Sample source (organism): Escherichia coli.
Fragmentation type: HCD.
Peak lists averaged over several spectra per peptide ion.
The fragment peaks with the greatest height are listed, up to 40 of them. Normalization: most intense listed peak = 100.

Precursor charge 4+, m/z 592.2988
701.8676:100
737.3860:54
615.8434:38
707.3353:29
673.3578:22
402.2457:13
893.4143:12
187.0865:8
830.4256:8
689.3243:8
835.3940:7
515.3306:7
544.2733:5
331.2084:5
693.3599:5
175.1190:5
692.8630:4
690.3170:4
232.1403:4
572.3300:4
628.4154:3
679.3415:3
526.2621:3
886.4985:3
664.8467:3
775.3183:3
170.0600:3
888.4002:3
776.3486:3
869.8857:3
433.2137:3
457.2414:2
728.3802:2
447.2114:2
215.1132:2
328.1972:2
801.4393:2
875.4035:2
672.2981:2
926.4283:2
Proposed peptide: KAQESYWAGN(deam)STREELLAVGR, 99%
Mods: deamidation on N10
Explained intensity: 92%
Protein: 5-methyltetrahydropteroyltriglutamate--homocysteine methyltransferase (metE, P25665)
Position in protein: 21-41
Taxon: Escherichia coli
What each peak is: {"175.1190": "y1+", "215.1132": "y2-NH3+", "232.1403": "y2+", "328.1972": "b3+", "331.2084": "y3+", "402.2457": "y4+", "447.2114": "b7++", "457.2414": "b4+", "515.3306": "y5+", "526.2621": "b5-H2O+", "544.2733": "b5+", "572.3300": "y10++", "615.8434": "y11++", "628.4154": "y6+", "664.8467": "y12-NH3++", "673.3578": "y12++", "679.3415": "a6+", "689.3243": "b6-H2O+", "690.3170": "b6-H2O+ iso1", "692.8630": "y13-H2O++", "693.3599": "y13-NH3++", "701.8676": "y13++", "707.3353": "b6+", "728.3802": "y14-H2O++", "737.3860": "y14++", "830.4256": "y15++", "869.8857": "b15++", "875.4035": "b7-H2O+", "886.4985": "y8+", "893.4143": "b7+", "926.4283": "b16++"}